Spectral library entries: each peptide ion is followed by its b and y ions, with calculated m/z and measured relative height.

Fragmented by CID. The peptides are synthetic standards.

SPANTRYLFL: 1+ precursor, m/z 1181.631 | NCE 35
[
	370.172 [2] <b4>
	471.220 [4] <b5>
	627.321 [34] <b6>
	711.419 [11] <y5>
	790.384 [18] <b7>
	812.466 [20] <y6>
	903.468 [20] <b8>
	926.509 [15] <y7>
	997.547 [31] <y8>
	1050.537 [100] <b9>
	1094.599 [10] <y9>
]

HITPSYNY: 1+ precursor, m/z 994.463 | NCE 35
[
	296.124 [2] <y2>
	352.198 [10] <b3>
	449.251 [6] <b4>
	459.187 [4] <y3>
	536.283 [2] <b5>
	546.219 [4] <y4>
	643.272 [100] <y5>
	699.346 [17] <b6>
	744.320 [94] <y6>
	813.389 [27] <b7>
	857.404 [2] <y7>
]

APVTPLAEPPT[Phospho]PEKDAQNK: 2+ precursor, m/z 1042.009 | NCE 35
[
	369.213 [6] <b4>
	389.214 [1] <y3>
	460.251 [21] <y4>
	466.266 [2] <b5>
	555.745 [3] <y9++>
	575.278 [19] <y5>
	579.350 [12] <b6>
	604.271 [5] <y10++>
	650.387 [14] <b7>
	652.798 [5] <y11++>
	703.373 [16] <y6>
	717.319 [6] <y12++>
	752.838 [5] <y13++>
	754.873 [1] <b14++>
	779.430 [96] <b8>
	809.380 [41] <y14++>
	812.387 [3] <b15++>
	832.416 [2] <y7>
	857.906 [27] <y15++>
	876.483 [5] <b9>
	908.430 [61] <y16++>
	911.935 [20] <b17++>
	929.469 [84] <y8>
	957.964 [49] <y17++>
	968.956 [13] <b18++>
	1006.490 [12] <y18++>
	1154.549 [4] <b11>
	1207.535 [33] <y10>
	1304.588 [100] <y11>
	1380.645 [10] <b13>
	1433.631 [5] <y12>
	1504.668 [5] <y13>
	1508.740 [6] <b14>
	1617.752 [7] <y14>
	1623.767 [9] <b15>
	1694.804 [2] <b16>
	1714.805 [14] <y15>
	1815.852 [1] <y16>
	1822.862 [6] <b17>
]

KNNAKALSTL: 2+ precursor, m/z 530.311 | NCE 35
[
	233.150 [16] <y2>
	243.145 [23] <b2>
	314.182 [4] <b6++>
	320.182 [13] <y3>
	357.188 [11] <b3>
	370.724 [5] <b7++>
	414.240 [5] <b8++>
	428.225 [18] <b4>
	433.266 [8] <y4>
	464.764 [44] <b9++>
	466.264 [4] <y9++>
	504.303 [35] <y5>
	556.320 [15] <b5>
	627.357 [9] <b6>
	632.398 [18] <y6>
	703.435 [34] <y7>
	740.441 [44] <b7>
	817.478 [100] <y8>
	827.473 [22] <b8>
	928.521 [4] <b9>
	931.521 [6] <y9>
]

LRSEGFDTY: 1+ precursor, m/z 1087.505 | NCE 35
[
	486.267 [8] <b4>
	690.357 [2] <b6>
	805.384 [100] <b7>
	906.432 [3] <b8>
]

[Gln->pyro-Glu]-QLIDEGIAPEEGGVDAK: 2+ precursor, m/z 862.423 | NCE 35
[
	333.177 [2] <y3>
	453.234 [2] <b4>
	486.735 [2] <y10++>
	543.277 [1] <y11++>
	546.288 [3] <y6>
	582.277 [6] <b5>
	636.309 [2] <y13++>
	639.298 [27] <b6>
	675.331 [4] <y7>
	693.823 [6] <y14++>
	750.365 [3] <y15++>
	752.383 [58] <b7>
	806.907 [2] <y16++>
	823.420 [51] <b8>
	901.426 [86] <y9>
	972.463 [100] <y10>
	1049.515 [1] <b10>
	1085.547 [2] <y11>
	1142.569 [7] <y12>
	1178.558 [2] <b11>
	1271.611 [1] <y13>
	1391.669 [3] <b14>
	1577.733 [1] <b16>
]

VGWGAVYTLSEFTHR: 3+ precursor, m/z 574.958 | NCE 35
[
	343.176 [5] <b3>
	400.198 [3] <b4>
	413.226 [2] <y3>
	471.235 [2] <b5>
	560.294 [3] <y4>
	626.820 [5] <y10++>
	662.338 [6] <y11++>
	690.849 [74] <y12++>
	774.878 [2] <b14++>
	776.369 [3] <y6>
	783.889 [100] <y13++>
	812.399 [83] <y14++>
	889.453 [4] <y7>
]

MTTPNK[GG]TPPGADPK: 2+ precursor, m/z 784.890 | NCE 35
[
	244.166 [35] <y2>
	341.182 [3] <y7++>
	359.193 [3] <y3>
	444.716 [1] <b7++>
	487.251 [3] <y5>
	512.775 [1] <y9++>
	541.769 [2] <b9++>
	545.239 [1] <b5>
	569.796 [4] <y10++>
	584.304 [6] <y6>
	618.323 [100] <y11++>
	663.311 [12] <b12++>
	668.846 [57] <y12++>
	681.357 [83] <y7>
	711.838 [9] <b13++>
	719.370 [8] <y13++>
	888.424 [37] <b7>
	985.477 [2] <b8>
	1024.542 [5] <y9>
	1082.530 [1] <b9>
	1138.585 [3] <y10>
	1139.551 [1] <b10>
	1210.589 [5] <b11>
	1235.638 [11] <y11>
	1325.615 [61] <b12>
	1336.686 [2] <y12>
]

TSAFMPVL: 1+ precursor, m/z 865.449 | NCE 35
[
	260.124 [1] <b3>
	328.223 [100] <y3>
	407.193 [7] <b4>
	459.264 [31] <y4>
	538.233 [83] <b5>
	606.332 [10] <y5>
	635.286 [10] <b6>
	677.369 [6] <y6>
	734.354 [66] <b7>
	764.401 [2] <y7>
]

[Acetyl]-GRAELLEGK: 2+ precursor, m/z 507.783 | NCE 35
[
	147.113 [2] <y1>
	204.134 [39] <y2>
	256.140 [3] <b2>
	327.178 [1] <b3>
	333.177 [8] <y3>
	446.261 [7] <y4>
	456.220 [16] <b4>
	559.345 [11] <y5>
	569.304 [22] <b5>
	682.388 [48] <b6>
	688.388 [3] <y6>
	759.425 [6] <y7>
	811.431 [100] <b7>
	868.452 [22] <b8>
]

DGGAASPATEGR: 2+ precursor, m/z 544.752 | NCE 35
[
	173.056 [5] <b2>
	175.119 [5] <y1>
	230.077 [13] <b3>
	232.140 [6] <y2>
	301.114 [22] <b4>
	315.664 [3] <y6++>
	359.180 [6] <y7++>
	361.183 [5] <y3>
	372.151 [36] <b5>
	394.698 [2] <y8++>
	430.217 [10] <y9++>
	459.183 [42] <b6>
	462.231 [9] <y4>
	487.239 [13] <y11++>
	533.268 [12] <y5>
	627.273 [5] <b8>
	630.321 [100] <y6>
	717.353 [87] <y7>
	728.321 [6] <b9>
	788.390 [55] <y8>
	857.364 [4] <b10>
	859.427 [6] <y9>
	914.385 [5] <b11>
	916.448 [6] <y10>
]

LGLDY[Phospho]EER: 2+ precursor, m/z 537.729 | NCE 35
[
	171.113 [4] <b2>
	175.119 [4] <y1>
	284.197 [5] <b3>
	304.162 [19] <y2>
	396.134 [1] <y5++>
	399.224 [20] <b4>
	433.204 [9] <y3>
	452.676 [100] <y6++>
	481.187 [16] <y7++>
	642.253 [3] <b5>
	676.234 [38] <y4>
	771.296 [9] <b6>
	791.261 [74] <y5>
	900.339 [4] <b7>
	904.345 [19] <y6>
	961.366 [37] <y7>
]